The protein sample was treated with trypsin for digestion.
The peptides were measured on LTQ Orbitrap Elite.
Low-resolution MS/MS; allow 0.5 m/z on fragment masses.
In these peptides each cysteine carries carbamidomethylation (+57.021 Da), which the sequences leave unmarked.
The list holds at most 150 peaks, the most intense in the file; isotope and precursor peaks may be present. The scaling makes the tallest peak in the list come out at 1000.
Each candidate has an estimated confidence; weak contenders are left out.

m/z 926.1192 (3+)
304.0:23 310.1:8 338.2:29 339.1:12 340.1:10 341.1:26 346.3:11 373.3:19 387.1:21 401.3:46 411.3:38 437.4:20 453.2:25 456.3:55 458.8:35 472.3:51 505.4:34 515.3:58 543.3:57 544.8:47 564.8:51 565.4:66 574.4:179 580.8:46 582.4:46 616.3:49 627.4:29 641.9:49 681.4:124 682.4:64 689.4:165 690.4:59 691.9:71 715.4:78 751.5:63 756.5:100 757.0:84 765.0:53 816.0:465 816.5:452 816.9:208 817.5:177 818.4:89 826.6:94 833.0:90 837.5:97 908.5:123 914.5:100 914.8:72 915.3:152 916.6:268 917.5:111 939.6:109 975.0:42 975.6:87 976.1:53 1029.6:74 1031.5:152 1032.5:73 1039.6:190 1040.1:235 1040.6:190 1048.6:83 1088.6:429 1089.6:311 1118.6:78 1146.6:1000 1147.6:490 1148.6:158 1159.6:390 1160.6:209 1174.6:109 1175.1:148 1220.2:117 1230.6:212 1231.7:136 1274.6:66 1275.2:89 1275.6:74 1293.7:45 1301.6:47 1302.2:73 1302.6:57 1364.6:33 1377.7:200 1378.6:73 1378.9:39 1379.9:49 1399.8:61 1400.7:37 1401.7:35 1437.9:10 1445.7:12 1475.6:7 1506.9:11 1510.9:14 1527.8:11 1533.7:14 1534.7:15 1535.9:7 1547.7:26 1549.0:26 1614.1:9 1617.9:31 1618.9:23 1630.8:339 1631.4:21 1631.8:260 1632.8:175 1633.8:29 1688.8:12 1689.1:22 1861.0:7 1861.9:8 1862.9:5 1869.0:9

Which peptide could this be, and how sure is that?
GGRDGLATMTSVPGVFAAGDVQDHVYR
Assignment confidence: 99%

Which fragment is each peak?
338.2 [y2]; 458.8 [y7++]; 544.8 [y9++]; 574.4 [y4]; 627.4 [b7]; 641.9 [b14-H2O++]; 689.4 [y5]; 690.4 [y5 iso1]; 765.0 [b16-H2O++]; 816.0 [y15++]; 817.5 [y6]; 818.4 [y6 iso1]; 916.6 [y7]; 917.5 [y7 iso1]; 1031.5 [y8]; 1032.5 [y8 iso1]; 1088.6 [y9]; 1089.6 [y9 iso1]; 1118.6 [a12]; 1146.6 [b12]; 1147.6 [b12 iso1]; 1159.6 [y10]; 1160.6 [y10 iso1]; 1220.2 [b25++]; 1230.6 [y11]; 1231.7 [y11 iso1]; 1301.6 [b26++]; 1377.7 [y12]; 1378.6 [y12 iso1]; 1399.8 [b15]; 1400.7 [b15 iso1]; 1617.9 [b17]; 1618.9 [b17 iso1]; 1630.8 [y15]; 1688.8 [b18]; 1861.0 [b20]; 1861.9 [b20 iso1]

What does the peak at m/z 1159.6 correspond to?
Peak at m/z 1159.6, assigned y10: the last 10 residues (AGDVQDHVYR), charge 1+.